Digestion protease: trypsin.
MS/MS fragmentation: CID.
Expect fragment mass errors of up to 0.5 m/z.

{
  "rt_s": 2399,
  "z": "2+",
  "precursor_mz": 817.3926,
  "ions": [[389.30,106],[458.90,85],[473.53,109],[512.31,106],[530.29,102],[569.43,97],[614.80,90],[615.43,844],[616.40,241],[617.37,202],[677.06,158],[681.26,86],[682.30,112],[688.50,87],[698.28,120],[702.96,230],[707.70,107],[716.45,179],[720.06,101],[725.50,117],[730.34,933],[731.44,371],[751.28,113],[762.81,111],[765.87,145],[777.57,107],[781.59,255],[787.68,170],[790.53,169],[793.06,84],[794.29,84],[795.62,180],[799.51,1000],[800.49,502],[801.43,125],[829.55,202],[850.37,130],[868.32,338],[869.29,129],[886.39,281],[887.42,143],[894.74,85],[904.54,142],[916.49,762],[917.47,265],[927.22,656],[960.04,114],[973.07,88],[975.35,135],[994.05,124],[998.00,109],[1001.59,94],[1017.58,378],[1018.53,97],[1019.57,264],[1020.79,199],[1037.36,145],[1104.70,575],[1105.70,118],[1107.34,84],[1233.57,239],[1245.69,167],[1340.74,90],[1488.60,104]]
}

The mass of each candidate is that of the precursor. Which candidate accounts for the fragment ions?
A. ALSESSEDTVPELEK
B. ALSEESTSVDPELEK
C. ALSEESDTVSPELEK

B
Matching b and y ions: 10 for A, 17 for B and 13 for C.

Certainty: high, 99%
What each peak is: 389.30: y3; 615.43: y5; 730.34: y6; 829.55: y7; 916.49: y8; 458.90: y8(2+); 1017.58: y9; 1104.70: y10; 1233.57: y11; 725.50: y13(2+); 530.29: b5; 617.37: b6; 904.54: b9; 1019.57: b10; 1245.69: b12; 512.31: b5-18; 1001.59: b10-18; 1340.74: b13-18; 616.40: y5 isotope; 731.44: y6 isotope; 917.47: y8 isotope; 1018.53: y9 isotope; 1105.70: y10 isotope